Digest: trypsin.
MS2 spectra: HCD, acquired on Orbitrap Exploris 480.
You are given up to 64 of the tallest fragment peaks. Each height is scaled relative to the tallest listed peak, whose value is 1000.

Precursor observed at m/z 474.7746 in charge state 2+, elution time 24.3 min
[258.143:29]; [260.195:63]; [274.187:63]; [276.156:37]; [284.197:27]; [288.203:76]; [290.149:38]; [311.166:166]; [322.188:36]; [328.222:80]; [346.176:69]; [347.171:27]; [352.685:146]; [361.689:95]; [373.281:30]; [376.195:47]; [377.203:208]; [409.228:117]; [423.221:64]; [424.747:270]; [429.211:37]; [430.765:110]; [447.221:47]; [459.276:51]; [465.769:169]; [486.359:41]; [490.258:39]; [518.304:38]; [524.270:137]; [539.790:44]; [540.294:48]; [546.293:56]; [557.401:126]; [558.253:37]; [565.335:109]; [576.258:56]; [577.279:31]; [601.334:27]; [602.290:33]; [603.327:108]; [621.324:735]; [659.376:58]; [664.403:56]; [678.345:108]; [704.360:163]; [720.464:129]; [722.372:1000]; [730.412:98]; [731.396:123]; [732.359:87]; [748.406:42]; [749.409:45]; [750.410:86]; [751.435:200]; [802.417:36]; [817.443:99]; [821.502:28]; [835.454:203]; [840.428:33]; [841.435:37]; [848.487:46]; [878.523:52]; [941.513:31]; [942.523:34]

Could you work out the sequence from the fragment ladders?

With a charge of 2+, the precursor at m/z 474.7746 amounts to 947.535 Da as a neutral molecule.

For the y series, read from the C-terminus and start from water plus a proton (19.018):
y2 276.156: +257.138 = a mass that would fit E + K, or R + T
y3 377.203: +101.047 = T
y4 524.270: +147.067 = F
y5 621.324: +97.054 = P
y6 722.372: +101.048 = T
y7 835.454: +113.082 = L/I
The gap from the last y ion to the whole peptide (MH+) is 113.09, which corresponds to L/I

Partial sequence: LLTPFT{257.138}. Leu and Ile weigh the same, so both are written L.

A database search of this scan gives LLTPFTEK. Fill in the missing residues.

EK weighs 257.138, for the gap of 257.138.
Total: 947.533 Da calculated, 947.535 Da from the precursor.

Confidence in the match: 99%
Explained peaks: y2 (276.156); y3 (377.203); y4 (524.270); y5 (621.324); y5^2 (311.166); y6 (722.372); y6^2 (361.689); y7 (835.454); b3 (328.222); y2-H2O (258.143); y6-H2O (704.360); y6-H2O^2 (352.685); y7-H2O (817.443); y7-H2O^2 (409.228); precursor-H2O^2 (465.769); int TPF (346.176); int TPFT (447.221)